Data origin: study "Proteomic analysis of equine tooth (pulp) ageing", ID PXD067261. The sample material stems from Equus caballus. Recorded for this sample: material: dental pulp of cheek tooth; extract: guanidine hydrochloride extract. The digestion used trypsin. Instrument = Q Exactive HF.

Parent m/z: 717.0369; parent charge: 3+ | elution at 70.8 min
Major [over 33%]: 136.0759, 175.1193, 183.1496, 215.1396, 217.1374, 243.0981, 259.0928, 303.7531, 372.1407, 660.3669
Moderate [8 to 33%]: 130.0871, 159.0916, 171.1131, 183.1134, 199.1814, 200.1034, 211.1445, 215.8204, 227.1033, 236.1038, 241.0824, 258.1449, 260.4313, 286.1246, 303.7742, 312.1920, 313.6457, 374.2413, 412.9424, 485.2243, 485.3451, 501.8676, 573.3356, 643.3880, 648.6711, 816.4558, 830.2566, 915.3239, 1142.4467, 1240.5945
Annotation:
| m/z | ion |
|---|---|
| 374.2413 | y(3) +VQK |
| 573.3356 | y(5) +AQ |
| 660.3669 | y(6) +S |
| 816.4558 | y(8) +GV |
| 1240.5945 | y(11) +YC(cam)T |
| 243.0981 | b(2) +(ac)-AE |
| 372.1407 | b(3) +E |
| 485.2243 | b(4) +I |
| 130.0871 | y(1)-NH3 |
| 258.1449 | y(2)-NH3 |
| 312.1920 | internal-ITP |
| 136.0759 | imm. Y |
Peptide: (ac)-AEEIITPIYC(cam)TGVSAQVQK
Confidence: 0.90
Formula: C94H153N23O32S
Share of listed intensity explained: 38%
Cleavages seen: 8 of 18
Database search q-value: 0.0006
Protein match: Calpain-1 catalytic subunit (CAPN1, A0A9L0T9Z7)
Organism: Equus caballus
Precursor neutral mass: 2148.089 Da
Order taken from the database: A1-E2, I5-I8, Y9-T11, G12-V13, A15-Q16, V17-K19